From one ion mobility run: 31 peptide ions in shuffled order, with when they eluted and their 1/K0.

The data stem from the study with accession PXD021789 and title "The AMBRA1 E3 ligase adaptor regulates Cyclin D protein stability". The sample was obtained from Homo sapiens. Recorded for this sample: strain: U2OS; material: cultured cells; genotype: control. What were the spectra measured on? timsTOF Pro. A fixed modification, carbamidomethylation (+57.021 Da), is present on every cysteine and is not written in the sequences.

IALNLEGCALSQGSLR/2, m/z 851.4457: 23.2 min, 1/K0 1.095
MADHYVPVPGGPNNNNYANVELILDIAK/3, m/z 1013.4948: 32.4 min, 1/K0 1.048
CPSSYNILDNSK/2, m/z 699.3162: 9.7 min, 1/K0 1.005
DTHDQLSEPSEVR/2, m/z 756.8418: 8.9 min, 1/K0 0.975
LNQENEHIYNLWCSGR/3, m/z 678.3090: 19.6 min, 1/K0 0.868
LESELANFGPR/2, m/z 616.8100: 18.3 min, 1/K0 0.930
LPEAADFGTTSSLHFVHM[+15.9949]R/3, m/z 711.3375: 20.3 min, 1/K0 0.987
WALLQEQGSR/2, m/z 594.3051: 18.0 min, 1/K0 0.892
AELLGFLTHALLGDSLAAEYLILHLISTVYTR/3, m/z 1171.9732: 47.1 min, 1/K0 1.200
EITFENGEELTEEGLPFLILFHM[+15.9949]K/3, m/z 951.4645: 39.1 min, 1/K0 1.181
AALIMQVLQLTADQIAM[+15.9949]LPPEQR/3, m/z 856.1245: 43.7 min, 1/K0 1.017
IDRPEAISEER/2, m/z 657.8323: 8.3 min, 1/K0 0.967
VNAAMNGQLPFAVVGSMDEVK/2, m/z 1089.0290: 29.2 min, 1/K0 1.262
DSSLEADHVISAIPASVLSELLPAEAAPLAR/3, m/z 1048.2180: 40.8 min, 1/K0 1.116
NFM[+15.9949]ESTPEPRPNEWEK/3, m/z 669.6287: 14.6 min, 1/K0 0.865
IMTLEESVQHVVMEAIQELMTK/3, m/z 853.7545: 47.0 min, 1/K0 0.988
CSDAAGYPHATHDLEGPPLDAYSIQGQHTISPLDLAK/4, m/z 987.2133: 25.0 min, 1/K0 0.970
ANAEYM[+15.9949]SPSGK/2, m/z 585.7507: 0.2 min, 1/K0 0.863
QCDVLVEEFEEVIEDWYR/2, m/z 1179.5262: 45.3 min, 1/K0 1.244
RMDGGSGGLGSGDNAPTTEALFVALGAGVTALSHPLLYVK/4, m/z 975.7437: 42.8 min, 1/K0 1.177
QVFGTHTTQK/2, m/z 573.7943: 1.3 min, 1/K0 0.897
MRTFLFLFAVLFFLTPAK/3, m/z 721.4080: 37.4 min, 1/K0 1.030
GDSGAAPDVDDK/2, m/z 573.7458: 2.2 min, 1/K0 0.859
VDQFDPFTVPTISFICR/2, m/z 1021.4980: 35.0 min, 1/K0 1.183
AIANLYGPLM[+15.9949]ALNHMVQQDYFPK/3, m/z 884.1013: 36.2 min, 1/K0 0.970
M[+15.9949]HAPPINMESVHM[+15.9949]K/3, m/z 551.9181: 10.3 min, 1/K0 0.869
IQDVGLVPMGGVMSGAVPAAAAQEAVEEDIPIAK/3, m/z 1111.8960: 35.4 min, 1/K0 1.265
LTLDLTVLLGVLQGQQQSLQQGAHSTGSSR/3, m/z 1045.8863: 39.6 min, 1/K0 1.120
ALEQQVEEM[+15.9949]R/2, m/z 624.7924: 8.5 min, 1/K0 0.928
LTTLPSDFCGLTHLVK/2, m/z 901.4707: 26.7 min, 1/K0 1.218
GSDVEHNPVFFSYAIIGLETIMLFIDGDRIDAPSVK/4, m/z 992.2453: 47.1 min, 1/K0 1.163